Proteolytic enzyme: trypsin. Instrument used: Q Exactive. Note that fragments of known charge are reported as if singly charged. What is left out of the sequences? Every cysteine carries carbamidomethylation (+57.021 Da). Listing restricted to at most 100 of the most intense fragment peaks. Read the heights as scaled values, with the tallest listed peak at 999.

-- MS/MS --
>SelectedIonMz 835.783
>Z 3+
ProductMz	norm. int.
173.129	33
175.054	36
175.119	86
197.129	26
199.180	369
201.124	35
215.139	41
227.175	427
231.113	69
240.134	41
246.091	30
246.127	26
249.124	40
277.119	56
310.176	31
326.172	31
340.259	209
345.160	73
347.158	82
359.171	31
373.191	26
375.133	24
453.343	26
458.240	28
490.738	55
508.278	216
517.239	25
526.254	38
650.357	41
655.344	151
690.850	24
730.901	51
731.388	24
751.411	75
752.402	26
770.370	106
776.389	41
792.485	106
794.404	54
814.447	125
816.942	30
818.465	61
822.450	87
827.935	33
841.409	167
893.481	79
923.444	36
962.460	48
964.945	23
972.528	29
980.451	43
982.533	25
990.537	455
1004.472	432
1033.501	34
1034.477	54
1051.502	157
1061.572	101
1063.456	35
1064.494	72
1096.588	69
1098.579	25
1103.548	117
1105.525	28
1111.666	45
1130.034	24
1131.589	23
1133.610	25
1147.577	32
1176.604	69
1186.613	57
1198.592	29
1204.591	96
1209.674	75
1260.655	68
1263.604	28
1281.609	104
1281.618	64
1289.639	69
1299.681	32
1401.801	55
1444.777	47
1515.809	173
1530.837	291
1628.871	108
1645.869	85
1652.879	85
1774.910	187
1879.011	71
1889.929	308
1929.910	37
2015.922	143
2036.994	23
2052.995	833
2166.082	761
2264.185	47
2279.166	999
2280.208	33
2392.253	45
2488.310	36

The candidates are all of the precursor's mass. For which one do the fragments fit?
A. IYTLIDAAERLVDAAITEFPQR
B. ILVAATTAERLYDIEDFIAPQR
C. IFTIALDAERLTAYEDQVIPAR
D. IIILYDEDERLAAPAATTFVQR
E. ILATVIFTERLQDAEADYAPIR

D, IIILYDEDERLAAPAATTFVQR. Series b and y, matched ions: 4 for A, 6 for B, 2 for C, 22 for D and 5 for E.

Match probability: 99%
Peak assignments: y1 +R = 175.119, y5 = 650.357, y6 +T = 751.411, y7 +A = 822.450, y8 +A = 893.481, y9 +P = 990.537, y10 +A = 1061.572, y13 +RLA = 1401.801, y14 +E = 1530.837, y15 +D = 1645.869, y16 +E = 1774.910, y17 +D = 1889.929, y18 +Y = 2052.995, y19 +L = 2166.082, y20 +I = 2279.166, y21 +I = 2392.253, b2 +II = 227.175, b3 +I = 340.259, b4 +L = 453.343, b10 = 1260.655, b12 +LA = 1444.777, b13 +A = 1515.809, y9-H2O = 972.528, a2 = 199.180, int(TF-H2O) = 231.113, int(AAP) = 240.134, int(TF) = 249.124